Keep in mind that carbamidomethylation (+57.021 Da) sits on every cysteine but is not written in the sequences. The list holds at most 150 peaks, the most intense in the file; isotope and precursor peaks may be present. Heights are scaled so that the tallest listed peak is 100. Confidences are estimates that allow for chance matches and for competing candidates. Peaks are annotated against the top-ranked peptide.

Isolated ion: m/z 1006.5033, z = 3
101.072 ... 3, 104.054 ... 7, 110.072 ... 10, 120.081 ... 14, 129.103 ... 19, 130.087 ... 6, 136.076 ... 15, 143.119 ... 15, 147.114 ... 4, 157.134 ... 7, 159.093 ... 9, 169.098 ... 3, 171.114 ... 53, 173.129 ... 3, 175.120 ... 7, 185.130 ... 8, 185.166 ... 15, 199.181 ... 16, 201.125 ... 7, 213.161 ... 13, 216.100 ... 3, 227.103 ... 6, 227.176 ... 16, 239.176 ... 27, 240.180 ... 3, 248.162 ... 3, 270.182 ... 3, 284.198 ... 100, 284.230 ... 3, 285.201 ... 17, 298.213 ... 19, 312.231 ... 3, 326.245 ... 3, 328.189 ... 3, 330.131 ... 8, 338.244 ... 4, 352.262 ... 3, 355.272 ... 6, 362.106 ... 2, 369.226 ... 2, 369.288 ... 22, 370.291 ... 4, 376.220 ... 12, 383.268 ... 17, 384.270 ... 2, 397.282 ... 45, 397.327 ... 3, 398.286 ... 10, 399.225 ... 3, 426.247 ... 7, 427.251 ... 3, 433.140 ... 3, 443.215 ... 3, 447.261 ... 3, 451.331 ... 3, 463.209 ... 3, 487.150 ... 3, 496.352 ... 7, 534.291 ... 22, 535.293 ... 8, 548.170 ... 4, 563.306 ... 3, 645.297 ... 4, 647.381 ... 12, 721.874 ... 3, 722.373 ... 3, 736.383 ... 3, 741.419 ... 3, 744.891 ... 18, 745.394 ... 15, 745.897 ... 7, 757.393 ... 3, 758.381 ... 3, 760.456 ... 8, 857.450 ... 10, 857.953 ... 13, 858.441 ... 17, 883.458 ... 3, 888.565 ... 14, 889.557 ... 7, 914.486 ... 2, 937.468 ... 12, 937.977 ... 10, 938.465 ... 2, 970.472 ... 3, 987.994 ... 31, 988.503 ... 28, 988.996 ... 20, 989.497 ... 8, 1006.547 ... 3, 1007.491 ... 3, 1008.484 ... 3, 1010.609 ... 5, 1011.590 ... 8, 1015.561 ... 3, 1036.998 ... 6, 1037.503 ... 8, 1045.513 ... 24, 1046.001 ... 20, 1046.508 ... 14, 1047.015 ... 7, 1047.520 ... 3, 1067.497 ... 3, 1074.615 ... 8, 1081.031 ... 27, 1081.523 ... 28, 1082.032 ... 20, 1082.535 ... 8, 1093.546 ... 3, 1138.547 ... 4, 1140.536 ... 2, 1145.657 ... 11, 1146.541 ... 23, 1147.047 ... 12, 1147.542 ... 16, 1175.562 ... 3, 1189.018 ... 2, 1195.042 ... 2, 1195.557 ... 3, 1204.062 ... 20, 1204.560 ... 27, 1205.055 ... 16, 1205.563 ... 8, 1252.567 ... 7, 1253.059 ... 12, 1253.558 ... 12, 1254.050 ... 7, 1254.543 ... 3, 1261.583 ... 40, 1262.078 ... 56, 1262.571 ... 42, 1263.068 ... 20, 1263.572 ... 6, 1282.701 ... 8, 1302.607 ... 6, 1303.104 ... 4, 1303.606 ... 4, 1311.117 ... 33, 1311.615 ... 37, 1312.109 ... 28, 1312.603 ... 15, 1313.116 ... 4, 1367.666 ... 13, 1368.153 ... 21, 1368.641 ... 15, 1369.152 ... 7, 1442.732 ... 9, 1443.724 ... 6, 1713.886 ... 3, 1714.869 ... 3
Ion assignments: {"147.114": "y1 +K", "248.162": "y2 +T", "376.220": "y4 +GA", "447.261": "y5 +A", "534.291": "y6 +S", "647.381": "y7 +L", "760.456": "y8 +L", "888.565": "y9 +K", "1074.615": "y11 +AD", "1145.657": "y12 +A", "1282.701": "y13 +H", "1442.732": "y14 +C", "721.874": "y14²⁺", "1713.886": "y17 +GTI", "937.468": "y18²⁺ +C", "987.994": "y19²⁺ +T", "1045.513": "y20²⁺ +D", "1081.031": "y21²⁺ +A", "1146.541": "y22²⁺ +M", "1204.062": "y23²⁺ +D", "1261.583": "y24²⁺ +D", "1311.117": "y25²⁺ +V", "1367.666": "y26²⁺ +L", "171.114": "b2 +VA", "284.198": "b3 +I", "397.282": "b4 +L", "496.352": "b5 +V", "857.450": "b8 +DDM", "129.103": "y1-H2O", "130.087": "y1-NH3", "1036.998": "y20-NH3²⁺", "1195.042": "y23-H2O²⁺", "1252.567": "y24-H2O²⁺", "1302.607": "y25-NH3²⁺", "143.119": "a2", "369.288": "a4", "157.134": "internal AI-CO", "173.129": "internal LS-CO", "185.130": "internal AI", "185.166": "internal LV-CO", "199.181": "internal IL-CO", "201.125": "internal LS", "213.161": "internal LV", "216.100": "internal SAG", "227.176": "internal IL", "298.213": "internal AIL", "326.245": "internal ILV", "328.189": "internal LVD", "330.131": "internal VDD", "355.272": "internal KLL", "362.106": "internal DDM", "433.140": "internal DDMA", "443.215": "internal LVDD", "104.054": "immonium M", "110.072": "immonium H", "285.201": "b3 13C", "370.291": "a4 13C", "398.286": "b4 13C", "535.293": "y6 13C", "722.373": "y14²⁺ 13C", "937.977": "y18²⁺ 13C", "988.503": "y19²⁺ 13C", "988.996": "y19²⁺ 13C2", "989.497": "y19²⁺ 13C3", "1037.503": "y20-NH3²⁺ 13C", "1081.523": "y21²⁺ 13C", "1082.032": "y21²⁺ 13C2", "1082.535": "y21²⁺ 13C3", "1147.047": "y22²⁺ 13C", "1147.542": "y22²⁺ 13C2", "1204.560": "y23²⁺ 13C", "1205.055": "y23²⁺ 13C2", "1205.563": "y23²⁺ 13C3", "1253.059": "y24-H2O²⁺ 13C", "1253.558": "y24-H2O²⁺ 13C2", "1254.050": "y24-H2O²⁺ 13C3", "1262.078": "y24²⁺ 13C", "1262.571": "y24²⁺ 13C2", "1263.068": "y24²⁺ 13C3", "1303.104": "y25-NH3²⁺ 13C", "1303.606": "y25-NH3²⁺ 13C2", "1311.615": "y25²⁺ 13C", "1312.109": "y25²⁺ 13C2", "1312.603": "y25²⁺ 13C3", "1443.724": "y14 13C"}
Top candidate: VAILVDDMADTCGTICHAADKLLSAGATK
Match probability: 99%
Chemical formula: C126H213N35O44S3; Calculated mass: 3016.4668 Da; Mass error: +7.1 ppm; Share of listed intensity explained: 76%; Cleavages seen: 23 of 28; Source protein: Ribose-phosphate pyrophosphokinase 2 (PRPS2, P11908); Protein's organism: Homo sapiens; Stretches of unproven order: V1-A2, G13-I15, A19-D20, G26-A27

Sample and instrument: Sample organism: Homo sapiens. Sample details: material: cell line; strain: IOSE397. Proteins were subjected to digestion with trypsin. Fragmentation: HCD.